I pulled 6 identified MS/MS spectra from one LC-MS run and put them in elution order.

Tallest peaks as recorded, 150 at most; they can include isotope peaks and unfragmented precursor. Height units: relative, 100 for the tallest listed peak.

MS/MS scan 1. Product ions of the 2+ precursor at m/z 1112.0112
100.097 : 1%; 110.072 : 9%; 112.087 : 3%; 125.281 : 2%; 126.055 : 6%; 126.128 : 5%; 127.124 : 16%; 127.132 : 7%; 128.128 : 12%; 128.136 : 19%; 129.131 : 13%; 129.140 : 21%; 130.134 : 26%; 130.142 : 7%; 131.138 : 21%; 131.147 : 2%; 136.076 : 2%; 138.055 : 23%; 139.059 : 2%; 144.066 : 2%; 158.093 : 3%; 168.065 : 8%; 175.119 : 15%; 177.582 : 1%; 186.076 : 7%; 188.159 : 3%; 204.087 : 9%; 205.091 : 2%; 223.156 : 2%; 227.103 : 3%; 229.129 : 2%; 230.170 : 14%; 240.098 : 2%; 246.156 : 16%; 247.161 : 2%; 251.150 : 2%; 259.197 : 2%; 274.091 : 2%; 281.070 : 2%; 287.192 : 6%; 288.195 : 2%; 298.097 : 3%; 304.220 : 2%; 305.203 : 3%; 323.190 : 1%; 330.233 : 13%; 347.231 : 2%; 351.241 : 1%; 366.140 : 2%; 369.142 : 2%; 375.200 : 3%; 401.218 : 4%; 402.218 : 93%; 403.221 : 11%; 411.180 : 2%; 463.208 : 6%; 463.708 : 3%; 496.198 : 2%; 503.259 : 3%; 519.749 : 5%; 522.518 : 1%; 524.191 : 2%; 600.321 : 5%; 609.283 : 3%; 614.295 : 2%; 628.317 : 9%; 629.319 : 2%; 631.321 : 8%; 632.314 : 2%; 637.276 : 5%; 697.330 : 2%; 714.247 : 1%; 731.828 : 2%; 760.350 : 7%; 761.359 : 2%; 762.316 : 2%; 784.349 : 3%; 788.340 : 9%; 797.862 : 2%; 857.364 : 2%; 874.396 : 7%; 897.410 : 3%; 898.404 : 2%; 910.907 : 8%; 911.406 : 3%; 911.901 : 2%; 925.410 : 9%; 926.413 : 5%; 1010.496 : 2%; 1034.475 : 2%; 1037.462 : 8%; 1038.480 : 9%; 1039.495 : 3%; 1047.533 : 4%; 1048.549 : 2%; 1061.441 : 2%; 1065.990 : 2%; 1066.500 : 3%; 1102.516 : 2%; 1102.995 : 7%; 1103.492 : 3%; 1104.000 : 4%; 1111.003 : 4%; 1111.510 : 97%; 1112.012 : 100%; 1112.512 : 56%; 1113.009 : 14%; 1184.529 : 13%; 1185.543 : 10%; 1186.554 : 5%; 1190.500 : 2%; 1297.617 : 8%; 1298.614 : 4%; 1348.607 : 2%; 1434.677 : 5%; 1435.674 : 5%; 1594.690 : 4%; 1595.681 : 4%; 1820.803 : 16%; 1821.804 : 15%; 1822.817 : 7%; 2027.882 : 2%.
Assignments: 110.072 immonium H, 112.087 immonium R-NH3, 126.128 reporter, 127.124 reporter, 127.132 reporter, 128.128 reporter, 128.136 reporter, 129.131 reporter, 129.140 reporter, 130.134 reporter, 130.142 reporter, 131.138 reporter, 131.147 reporter, 136.076 immonium Y, 158.093 y1-NH3, 175.119 y1, 223.156 int. HL-CO, 227.103 int. PE, 229.129 y2-NH3, 230.170 tag ion, 246.156 y2, 247.161 y2 M+1, 251.150 int. HL, 259.197 a1, 287.192 b1, 288.195 b1 M+1, 298.097 int. C(+57.02)H, 375.200 y3, 402.218 b2, 403.221 b2 M+1, 411.180 int. C(+57.02)HL, 503.259 y4, 524.191 int. PEC(+57.02)H, 600.321 a4, 614.295 y5-NH3, 628.317 b4, 629.319 b4 M+1, 631.321 y5, 637.276 int. PEC(+57.02)HL, 731.828 b10 2+, 760.350 y6, 761.359 y6 M+1, 784.349 int. PEC(+57.02)HLF, 788.340 b5, 797.862 y12 2+, 857.364 y7-NH3, 874.396 y7, 897.410 a6, 910.907 y14 2+, 911.406 y14 2+ M+1, 911.901 y14 2+ M+2, 925.410 b6, 926.413 b6 M+1, 1010.496 a7, 1037.462 y8, 1038.480 b7, 1102.516 precursor-H2O 2+, 1102.995 precursor-NH3 2+, 1103.492 precursor-NH3 2+ M+1, 1104.000 precursor-NH3 2+ M+2, 1111.510 precursor 2+, 1112.012 precursor 2+ M+1, 1112.512 precursor 2+ M+2, 1113.009 precursor 2+ M+3, 1184.529 y9, 1297.617 y10, 1298.614 y10 M+1, 1348.607 b9, 1434.677 y11, 1435.674 y11 M+1, 1594.690 y12, 1595.681 y12 M+1, 1820.803 y14, 1821.804 y14 M+1, 1822.817 y14 M+2
First choice: (+229.16)-GDPEC(+57.02)HLFYNEQQEAR via the M+1 peak - high
Mods: a TMT 6/10/11-plex tag on the N-terminus and carbamidomethylation on C5; Elemental formula: C92[13C]4H141N26[15N]O32S; Theoretical neutral mass: 2221.0061 Da; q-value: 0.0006

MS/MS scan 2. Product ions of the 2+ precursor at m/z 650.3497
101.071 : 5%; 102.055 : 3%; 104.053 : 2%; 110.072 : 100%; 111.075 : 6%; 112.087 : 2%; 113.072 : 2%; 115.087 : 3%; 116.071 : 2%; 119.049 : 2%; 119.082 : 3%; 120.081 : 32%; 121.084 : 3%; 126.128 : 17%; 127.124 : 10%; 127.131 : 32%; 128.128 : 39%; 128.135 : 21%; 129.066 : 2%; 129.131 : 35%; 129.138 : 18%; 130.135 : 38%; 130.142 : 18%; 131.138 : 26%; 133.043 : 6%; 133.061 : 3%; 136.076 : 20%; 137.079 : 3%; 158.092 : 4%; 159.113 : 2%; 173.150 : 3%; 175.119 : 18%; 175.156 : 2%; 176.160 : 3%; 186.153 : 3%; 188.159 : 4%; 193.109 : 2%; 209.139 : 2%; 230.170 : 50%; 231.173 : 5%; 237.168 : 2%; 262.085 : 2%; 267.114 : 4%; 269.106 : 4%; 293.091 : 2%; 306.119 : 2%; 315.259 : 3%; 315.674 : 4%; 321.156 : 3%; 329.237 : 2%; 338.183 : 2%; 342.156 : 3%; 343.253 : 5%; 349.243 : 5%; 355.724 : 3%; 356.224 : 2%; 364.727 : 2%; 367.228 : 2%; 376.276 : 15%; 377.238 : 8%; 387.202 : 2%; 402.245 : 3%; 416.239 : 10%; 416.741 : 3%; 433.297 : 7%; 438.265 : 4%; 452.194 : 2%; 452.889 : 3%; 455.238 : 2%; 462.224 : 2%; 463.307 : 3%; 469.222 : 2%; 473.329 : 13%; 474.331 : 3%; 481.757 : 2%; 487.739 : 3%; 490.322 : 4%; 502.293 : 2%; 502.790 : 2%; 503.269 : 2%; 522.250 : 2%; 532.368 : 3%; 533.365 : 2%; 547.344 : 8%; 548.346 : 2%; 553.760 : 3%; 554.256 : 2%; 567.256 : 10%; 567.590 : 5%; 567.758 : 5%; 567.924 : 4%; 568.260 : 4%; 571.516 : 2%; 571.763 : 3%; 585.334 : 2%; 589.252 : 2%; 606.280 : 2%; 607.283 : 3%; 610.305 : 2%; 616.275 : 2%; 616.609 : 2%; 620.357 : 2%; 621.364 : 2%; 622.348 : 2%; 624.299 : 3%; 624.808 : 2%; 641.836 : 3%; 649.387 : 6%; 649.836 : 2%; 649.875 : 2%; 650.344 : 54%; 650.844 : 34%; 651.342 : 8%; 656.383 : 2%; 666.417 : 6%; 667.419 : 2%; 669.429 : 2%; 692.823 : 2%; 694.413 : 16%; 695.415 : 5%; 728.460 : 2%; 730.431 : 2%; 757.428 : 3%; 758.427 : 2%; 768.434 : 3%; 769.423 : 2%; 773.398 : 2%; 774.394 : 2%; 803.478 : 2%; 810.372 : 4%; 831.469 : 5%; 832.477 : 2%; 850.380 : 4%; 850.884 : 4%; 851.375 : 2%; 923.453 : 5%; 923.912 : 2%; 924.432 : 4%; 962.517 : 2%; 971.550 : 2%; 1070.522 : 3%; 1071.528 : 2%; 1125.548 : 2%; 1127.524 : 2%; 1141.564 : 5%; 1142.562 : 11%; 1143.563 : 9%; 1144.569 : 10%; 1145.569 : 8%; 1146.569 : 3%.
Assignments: 104.053 immonium M, 110.072 immonium H, 111.075 immonium H M+1, 112.087 immonium R-NH3, 120.081 immonium F, 121.084 immonium F M+1, 126.128 reporter, 127.124 reporter, 127.131 reporter, 128.128 reporter, 128.135 reporter, 129.131 reporter, 129.138 reporter, 130.135 reporter, 130.142 reporter, 131.138 reporter, 136.076 immonium Y, 137.079 immonium Y M+1, 158.092 y1-NH3, 175.119 y1, 230.170 tag ion, 231.173 tag ion M+1, 269.106 int. HM, 321.156 y2-NH3, 338.183 y2, 342.156 int. GFH, 349.243 a1, 377.238 b1, 416.239 b5 2+, 416.741 b5 2+ M+1, 452.194 y3-NH3, 455.238 int. LGFH, 469.222 y3, 481.757 b6 2+, 490.322 b2, 547.344 b3, 548.346 b3 M+1, 589.252 y4-NH3, 606.280 y4, 641.836 precursor-NH3 2+, 650.344 precursor 2+, 650.844 precursor 2+ M+1, 651.342 precursor 2+ M+2, 666.417 a4, 667.419 a4 M+1, 694.413 b4, 695.415 b4 M+1, 803.478 a5, 810.372 y6, 831.469 b5, 832.477 b5 M+1, 923.453 y7, 962.517 b6
First choice: (+229.16)-FLGFHMYR - high
Mods: a TMT 6/10/11-plex tag on the N-terminus; Elemental formula: C60[13C]4H91N14[15N]O12S; Theoretical neutral mass: 1298.6797 Da; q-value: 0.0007

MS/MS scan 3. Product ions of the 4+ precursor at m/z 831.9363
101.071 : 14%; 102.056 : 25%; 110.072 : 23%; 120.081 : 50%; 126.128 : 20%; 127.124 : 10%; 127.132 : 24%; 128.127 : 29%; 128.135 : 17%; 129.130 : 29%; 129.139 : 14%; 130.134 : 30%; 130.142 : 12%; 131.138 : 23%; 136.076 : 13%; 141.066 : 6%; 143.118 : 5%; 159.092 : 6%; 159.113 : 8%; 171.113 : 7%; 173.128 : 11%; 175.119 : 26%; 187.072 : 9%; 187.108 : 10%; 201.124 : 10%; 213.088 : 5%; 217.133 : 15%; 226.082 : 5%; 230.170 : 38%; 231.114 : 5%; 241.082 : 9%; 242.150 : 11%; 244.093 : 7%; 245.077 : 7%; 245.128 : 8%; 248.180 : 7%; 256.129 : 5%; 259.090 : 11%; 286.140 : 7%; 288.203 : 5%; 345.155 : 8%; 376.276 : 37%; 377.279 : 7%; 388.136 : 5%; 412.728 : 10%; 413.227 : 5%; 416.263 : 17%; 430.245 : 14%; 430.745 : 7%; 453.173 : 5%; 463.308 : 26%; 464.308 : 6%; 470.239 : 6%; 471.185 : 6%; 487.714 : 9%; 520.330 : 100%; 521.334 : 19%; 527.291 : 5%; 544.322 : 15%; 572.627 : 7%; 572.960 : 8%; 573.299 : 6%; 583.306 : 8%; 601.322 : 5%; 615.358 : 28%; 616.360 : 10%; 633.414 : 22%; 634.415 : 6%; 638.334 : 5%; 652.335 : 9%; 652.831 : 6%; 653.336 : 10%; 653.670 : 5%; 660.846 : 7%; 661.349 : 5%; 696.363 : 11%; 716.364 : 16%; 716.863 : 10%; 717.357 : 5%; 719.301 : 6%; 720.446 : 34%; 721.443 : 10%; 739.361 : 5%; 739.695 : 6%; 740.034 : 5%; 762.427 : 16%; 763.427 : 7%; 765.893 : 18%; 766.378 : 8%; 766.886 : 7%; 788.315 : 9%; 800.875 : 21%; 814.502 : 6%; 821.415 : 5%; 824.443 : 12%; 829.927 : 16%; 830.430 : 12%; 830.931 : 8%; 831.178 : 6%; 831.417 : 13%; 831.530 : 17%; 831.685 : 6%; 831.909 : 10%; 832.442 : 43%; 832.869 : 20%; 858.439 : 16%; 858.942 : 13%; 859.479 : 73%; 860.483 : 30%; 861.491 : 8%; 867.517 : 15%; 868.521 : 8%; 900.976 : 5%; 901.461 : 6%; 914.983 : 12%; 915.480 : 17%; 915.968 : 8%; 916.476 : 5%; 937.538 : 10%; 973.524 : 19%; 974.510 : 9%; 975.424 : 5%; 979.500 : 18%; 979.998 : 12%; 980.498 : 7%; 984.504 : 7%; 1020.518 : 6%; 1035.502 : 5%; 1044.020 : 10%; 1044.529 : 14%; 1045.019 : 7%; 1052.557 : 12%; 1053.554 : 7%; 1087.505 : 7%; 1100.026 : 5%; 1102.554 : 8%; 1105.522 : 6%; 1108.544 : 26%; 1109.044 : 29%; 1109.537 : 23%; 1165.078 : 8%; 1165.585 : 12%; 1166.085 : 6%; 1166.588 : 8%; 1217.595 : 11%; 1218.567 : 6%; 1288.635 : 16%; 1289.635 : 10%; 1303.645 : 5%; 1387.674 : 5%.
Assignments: 101.071 immonium Q, 102.056 immonium E, 110.072 immonium H, 120.081 immonium F, 126.128 reporter, 127.124 reporter, 127.132 reporter, 128.127 reporter, 128.135 reporter, 129.130 reporter, 129.139 reporter, 130.134 reporter, 130.142 reporter, 131.138 reporter, 143.118 int. GL-CO, 171.113 int. GL, 173.128 int. SL-CO, 201.124 int. SL, 230.170 tag ion, 242.150 int. LQ, 376.276 y1, 377.279 y1 M+1, 388.136 int. EEE, 412.728 b5 2+, 413.227 b5 2+ M+1, 463.308 y2, 464.308 y2 M+1, 520.330 y3, 521.334 y3 M+1, 572.627 b13 3+, 572.960 b13 3+ M+1, 573.299 b13 3+ M+2, 583.306 b3, 633.414 y4, 634.415 y4 M+1, 652.335 b9 2+, 652.831 b9 2+ M+1, 653.336 b15 3+, 653.670 b15 3+ M+1, 716.364 b10 2+, 716.863 b10 2+ M+1, 720.446 y5, 721.443 y5 M+1, 739.361 b17 3+, 739.695 b17 3+ M+1, 740.034 b17 3+ M+2, 765.893 b11 2+, 821.415 b12-NH3 2+, 824.443 b5, 829.927 b12 2+, 830.430 b12 2+ M+1, 830.931 b12 2+ M+2, 831.685 precursor 4+, 858.439 b13 2+, 858.942 b13 2+ M+1, 867.517 y6, 868.521 y6 M+1, 914.983 b14 2+, 915.480 b14 2+ M+1, 937.538 b6, 979.500 b15 2+, 979.998 b15 2+ M+1, 980.498 b15 2+ M+2, 1035.502 b16-NH3 2+, 1044.020 b16 2+, 1044.529 b16 2+ M+1, 1052.557 b7, 1053.554 b7 M+1, 1100.026 b17-NH3 2+, 1108.544 b17 2+, 1109.044 b17 2+ M+1, 1109.537 b17 2+ M+2, 1165.078 b18 2+, 1165.585 b18 2+ M+1, 1166.085 b18 2+ M+2, 1166.588 b18 2+ M+3, 1303.645 b9
First choice: (+229.16)-SHELQLN(+0.98)NHQVQGLEEELQFSLGSK(+229.16) via the M+1 peak - fairly high; or (+229.16)-SHELQLN(+0.98)NHQVQGLEEELQ(+0.98)FSLGSK(+229.16) - very low
Mods: a TMT 6/10/11-plex tag on the N-terminus, deamidation on N7 and a TMT 6/10/11-plex tag on K25; Elemental formula: C139[13C]8H233N37[15N]2O48; Theoretical neutral mass: 3322.7199 Da

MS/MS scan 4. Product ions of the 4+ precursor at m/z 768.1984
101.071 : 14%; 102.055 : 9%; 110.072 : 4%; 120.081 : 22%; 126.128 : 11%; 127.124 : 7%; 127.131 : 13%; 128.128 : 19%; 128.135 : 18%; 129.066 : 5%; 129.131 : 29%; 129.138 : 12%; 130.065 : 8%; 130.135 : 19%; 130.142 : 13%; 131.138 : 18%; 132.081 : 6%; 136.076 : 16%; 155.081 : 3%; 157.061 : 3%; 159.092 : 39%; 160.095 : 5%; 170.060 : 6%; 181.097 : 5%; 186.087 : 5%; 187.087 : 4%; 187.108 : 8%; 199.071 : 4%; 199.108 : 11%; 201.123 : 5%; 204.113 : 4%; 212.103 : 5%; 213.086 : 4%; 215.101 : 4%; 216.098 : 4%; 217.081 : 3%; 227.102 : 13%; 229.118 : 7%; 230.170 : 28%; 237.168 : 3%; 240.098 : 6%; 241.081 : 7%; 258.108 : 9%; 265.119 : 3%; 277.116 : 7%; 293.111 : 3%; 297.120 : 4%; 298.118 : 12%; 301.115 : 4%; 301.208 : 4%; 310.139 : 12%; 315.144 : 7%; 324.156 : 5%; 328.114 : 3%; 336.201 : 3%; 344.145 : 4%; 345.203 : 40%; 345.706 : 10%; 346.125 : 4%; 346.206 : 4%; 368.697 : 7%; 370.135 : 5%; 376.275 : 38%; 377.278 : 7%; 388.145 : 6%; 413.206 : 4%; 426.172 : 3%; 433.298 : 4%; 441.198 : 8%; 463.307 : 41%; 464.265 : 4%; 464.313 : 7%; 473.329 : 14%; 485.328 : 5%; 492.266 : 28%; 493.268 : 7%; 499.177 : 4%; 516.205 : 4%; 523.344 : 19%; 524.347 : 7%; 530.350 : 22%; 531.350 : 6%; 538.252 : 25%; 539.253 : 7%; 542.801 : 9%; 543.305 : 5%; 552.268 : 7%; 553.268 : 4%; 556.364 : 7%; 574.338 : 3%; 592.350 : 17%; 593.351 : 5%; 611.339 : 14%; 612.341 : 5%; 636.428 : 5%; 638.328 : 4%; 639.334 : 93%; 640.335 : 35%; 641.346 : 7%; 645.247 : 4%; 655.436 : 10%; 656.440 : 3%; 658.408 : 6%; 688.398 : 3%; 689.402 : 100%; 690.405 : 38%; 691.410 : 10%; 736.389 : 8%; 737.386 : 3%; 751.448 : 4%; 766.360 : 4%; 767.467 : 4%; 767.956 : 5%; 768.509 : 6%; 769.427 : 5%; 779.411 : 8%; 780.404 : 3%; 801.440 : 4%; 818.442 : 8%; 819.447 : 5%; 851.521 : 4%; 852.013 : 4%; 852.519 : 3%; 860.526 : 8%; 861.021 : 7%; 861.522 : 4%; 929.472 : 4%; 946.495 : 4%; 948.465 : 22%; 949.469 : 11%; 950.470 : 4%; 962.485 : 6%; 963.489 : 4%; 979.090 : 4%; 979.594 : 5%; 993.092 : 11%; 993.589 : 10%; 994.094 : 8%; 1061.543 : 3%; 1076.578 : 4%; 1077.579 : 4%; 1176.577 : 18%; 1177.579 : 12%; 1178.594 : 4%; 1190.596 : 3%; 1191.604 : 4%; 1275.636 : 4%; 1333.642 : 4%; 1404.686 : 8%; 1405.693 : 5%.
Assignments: 101.071 immonium Q, 126.128 reporter, 127.124 reporter, 127.131 reporter, 128.128 reporter, 128.135 reporter, 129.131 reporter, 129.138 reporter, 130.135 reporter, 130.142 reporter, 131.138 reporter, 230.170 tag ion, 237.168 y2 2+, 301.208 b1, 376.275 y1, 377.278 y1 M+1, 473.329 y2, 485.328 b3, 530.350 y3, 531.350 y3 M+1, 542.801 y9 2+, 543.305 y9 2+ M+1, 556.364 b4, 655.436 b5, 656.440 b5 M+1, 658.408 y4, 851.521 b15-H2O 2+, 860.526 b15 2+, 861.021 b15 2+ M+1, 861.522 b15 2+ M+2, 993.092 b18 2+, 993.589 b18 2+ M+1, 994.094 b18 2+ M+2
First choice: (+229.16)-ALAAVLLQALDRPASPPAPGGSQQGPK(+229.16) via the M+1 peak - fairly high
Mods: a TMT 6/10/11-plex tag on the N-terminus and a TMT 6/10/11-plex tag on K27; Elemental formula: C131[13C]8H232N36[15N]2O39; Theoretical neutral mass: 3067.7548 Da; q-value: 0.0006

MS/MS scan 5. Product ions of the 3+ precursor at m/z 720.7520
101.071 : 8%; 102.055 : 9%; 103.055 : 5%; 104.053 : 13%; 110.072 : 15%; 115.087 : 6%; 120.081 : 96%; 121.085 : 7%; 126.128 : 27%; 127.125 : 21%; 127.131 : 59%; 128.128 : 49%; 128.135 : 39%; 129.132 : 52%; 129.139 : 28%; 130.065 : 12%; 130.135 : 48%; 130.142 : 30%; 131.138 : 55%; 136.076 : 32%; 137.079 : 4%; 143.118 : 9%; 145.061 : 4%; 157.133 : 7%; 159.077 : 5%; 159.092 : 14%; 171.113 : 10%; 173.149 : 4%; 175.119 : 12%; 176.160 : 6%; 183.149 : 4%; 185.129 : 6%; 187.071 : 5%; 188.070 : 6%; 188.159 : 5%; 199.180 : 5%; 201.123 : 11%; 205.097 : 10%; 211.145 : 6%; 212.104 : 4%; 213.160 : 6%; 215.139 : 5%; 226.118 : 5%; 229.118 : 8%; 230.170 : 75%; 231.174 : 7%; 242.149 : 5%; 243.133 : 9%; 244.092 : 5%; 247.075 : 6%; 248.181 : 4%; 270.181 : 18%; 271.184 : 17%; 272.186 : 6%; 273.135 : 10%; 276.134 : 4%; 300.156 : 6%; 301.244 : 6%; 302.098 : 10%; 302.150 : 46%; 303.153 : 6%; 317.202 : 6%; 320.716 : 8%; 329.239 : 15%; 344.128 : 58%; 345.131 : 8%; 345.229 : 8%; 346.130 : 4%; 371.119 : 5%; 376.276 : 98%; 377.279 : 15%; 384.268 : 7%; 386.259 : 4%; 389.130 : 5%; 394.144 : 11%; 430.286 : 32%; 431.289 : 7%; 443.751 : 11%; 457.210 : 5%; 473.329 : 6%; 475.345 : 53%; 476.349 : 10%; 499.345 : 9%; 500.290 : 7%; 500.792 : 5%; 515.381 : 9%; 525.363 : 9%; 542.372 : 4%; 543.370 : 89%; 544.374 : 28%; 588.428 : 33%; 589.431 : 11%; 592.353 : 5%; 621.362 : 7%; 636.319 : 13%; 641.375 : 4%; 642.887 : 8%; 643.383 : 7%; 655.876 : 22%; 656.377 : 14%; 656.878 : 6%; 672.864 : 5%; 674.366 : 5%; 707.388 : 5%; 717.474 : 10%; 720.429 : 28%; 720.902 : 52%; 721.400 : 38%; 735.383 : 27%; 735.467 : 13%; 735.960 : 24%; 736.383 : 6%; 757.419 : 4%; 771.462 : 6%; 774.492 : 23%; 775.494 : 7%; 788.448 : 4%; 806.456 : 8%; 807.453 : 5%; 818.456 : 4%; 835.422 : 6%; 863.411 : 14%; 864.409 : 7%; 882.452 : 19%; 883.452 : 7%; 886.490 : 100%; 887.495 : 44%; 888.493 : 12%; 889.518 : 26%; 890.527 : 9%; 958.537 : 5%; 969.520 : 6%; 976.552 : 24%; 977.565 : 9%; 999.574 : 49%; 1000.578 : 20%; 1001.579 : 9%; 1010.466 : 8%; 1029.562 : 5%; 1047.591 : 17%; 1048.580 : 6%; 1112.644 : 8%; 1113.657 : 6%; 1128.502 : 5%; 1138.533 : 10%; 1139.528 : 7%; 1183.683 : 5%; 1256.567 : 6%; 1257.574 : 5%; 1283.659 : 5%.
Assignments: 102.055 immonium E, 104.053 immonium M, 126.128 reporter, 127.125 reporter, 127.131 reporter, 128.128 reporter, 128.135 reporter, 129.132 reporter, 129.139 reporter, 130.135 reporter, 130.142 reporter, 131.138 reporter, 157.133 int. IA-CO, 159.077 int. AS, 183.149 int. IP-CO, 185.129 int. IA, 187.071 int. GE, 201.123 int. DL-CO, 211.145 int. IP, 213.160 int. LV, 215.139 int. TI, 229.118 int. DL, 230.170 tag ion, 231.174 tag ion M+1, 243.133 int. EL, 247.075 int. MD, 300.156 int. GEL, 301.244 a1, 302.098 int. N(+0.98)GE, 329.239 b1, 344.128 int. PMD, 345.131 int. PMD M+1, 376.276 y1, 377.279 y1 M+1, 389.130 int. SN(+0.98)GE, 430.286 b2, 431.289 b2 M+1, 457.210 int. IPMD, 475.345 y2, 476.349 y2 M+1, 515.381 a3, 525.363 b3-H2O, 543.370 b3, 544.374 b3 M+1, 588.428 y3, 589.431 y3 M+1, 717.474 y4, 771.462 b5, 774.492 y5, 775.494 y5 M+1, 886.490 b6, 887.495 b6 M+1, 888.493 b6 M+2, 889.518 y6, 890.527 y6 M+1, 958.537 y7-H2O, 976.552 y7, 999.574 b7, 1000.578 b7 M+1, 1001.579 b7 M+2, 1047.591 y8
First choice: (+229.16)-VTIPMDLIASN(+0.98)GELVK(+229.16) via the M+1 peak - fairly high
Mods: a TMT 6/10/11-plex tag on the N-terminus, deamidation on N11 and a TMT 6/10/11-plex tag on K16; Elemental formula: C91[13C]8H169N19[15N]2O29S; Theoretical neutral mass: 2158.2325 Da

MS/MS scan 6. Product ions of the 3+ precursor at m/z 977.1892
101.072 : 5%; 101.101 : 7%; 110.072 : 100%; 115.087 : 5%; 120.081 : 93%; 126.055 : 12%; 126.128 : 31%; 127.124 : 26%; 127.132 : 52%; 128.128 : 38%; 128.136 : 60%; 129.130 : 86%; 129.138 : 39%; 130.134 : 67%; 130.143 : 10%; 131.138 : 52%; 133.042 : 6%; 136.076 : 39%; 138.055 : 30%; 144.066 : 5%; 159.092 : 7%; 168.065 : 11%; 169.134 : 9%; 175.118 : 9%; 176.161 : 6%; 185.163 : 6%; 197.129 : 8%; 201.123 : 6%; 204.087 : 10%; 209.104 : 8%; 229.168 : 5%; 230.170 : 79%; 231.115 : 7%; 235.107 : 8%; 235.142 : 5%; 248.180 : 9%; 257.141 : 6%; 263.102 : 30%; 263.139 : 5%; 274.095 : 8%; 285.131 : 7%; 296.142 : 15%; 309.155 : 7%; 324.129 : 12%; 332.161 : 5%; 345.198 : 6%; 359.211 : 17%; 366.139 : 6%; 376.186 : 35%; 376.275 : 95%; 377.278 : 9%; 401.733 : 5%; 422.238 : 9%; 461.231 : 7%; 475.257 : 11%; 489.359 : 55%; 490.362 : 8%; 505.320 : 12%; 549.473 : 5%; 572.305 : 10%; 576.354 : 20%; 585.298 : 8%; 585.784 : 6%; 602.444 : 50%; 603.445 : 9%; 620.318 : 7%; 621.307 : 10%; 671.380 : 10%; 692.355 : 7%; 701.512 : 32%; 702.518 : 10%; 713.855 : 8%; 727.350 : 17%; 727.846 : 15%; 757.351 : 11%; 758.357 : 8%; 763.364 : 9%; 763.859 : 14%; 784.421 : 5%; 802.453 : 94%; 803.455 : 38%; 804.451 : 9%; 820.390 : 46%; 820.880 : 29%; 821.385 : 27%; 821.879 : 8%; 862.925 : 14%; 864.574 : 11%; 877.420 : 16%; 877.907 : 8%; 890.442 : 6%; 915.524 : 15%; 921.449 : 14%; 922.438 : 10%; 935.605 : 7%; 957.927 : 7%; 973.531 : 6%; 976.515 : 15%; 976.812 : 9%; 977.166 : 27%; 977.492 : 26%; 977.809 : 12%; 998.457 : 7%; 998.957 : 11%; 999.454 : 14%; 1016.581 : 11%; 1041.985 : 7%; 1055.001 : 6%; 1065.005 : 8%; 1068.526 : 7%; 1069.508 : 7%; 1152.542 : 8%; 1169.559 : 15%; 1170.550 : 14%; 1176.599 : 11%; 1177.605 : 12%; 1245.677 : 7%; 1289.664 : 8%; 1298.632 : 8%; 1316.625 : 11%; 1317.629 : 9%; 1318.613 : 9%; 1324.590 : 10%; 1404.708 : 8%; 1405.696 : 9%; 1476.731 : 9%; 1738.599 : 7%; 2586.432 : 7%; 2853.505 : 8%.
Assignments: 120.081 immonium F, 126.128 reporter, 127.124 reporter, 127.132 reporter, 128.128 reporter, 128.136 reporter, 129.130 reporter, 129.138 reporter, 130.134 reporter, 130.143 reporter, 131.138 reporter, 136.076 immonium Y, 230.170 tag ion, 235.107 a2, 263.102 b2, 309.155 int. PPN, 376.186 b3, 376.275 y1, 377.278 y1 M+1, 422.238 int. PPNL, 475.257 b4, 489.359 y2, 490.362 y2 M+1, 572.305 b5, 585.298 int. PPNLY, 602.444 y3, 603.445 y3 M+1, 671.380 b6, 701.512 y4, 702.518 y4 M+1, 864.574 y5, 935.605 y6
First choice: FDLVPVPPNLYGDFFTGDAYVILK(+229.16) - fairly high
Mods: a TMT 6/10/11-plex tag on K24; Elemental formula: C140[13C]4H210N27[15N]O37; Theoretical neutral mass: 2928.5516 Da; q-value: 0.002

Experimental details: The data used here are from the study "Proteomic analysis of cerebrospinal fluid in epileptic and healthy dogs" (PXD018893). Sample organism: Canis lupus familiaris. Sample details: material: cerebrospinal fluid. Protein digestion was performed with trypsin. Mass spectrometer: Q Exactive Plus.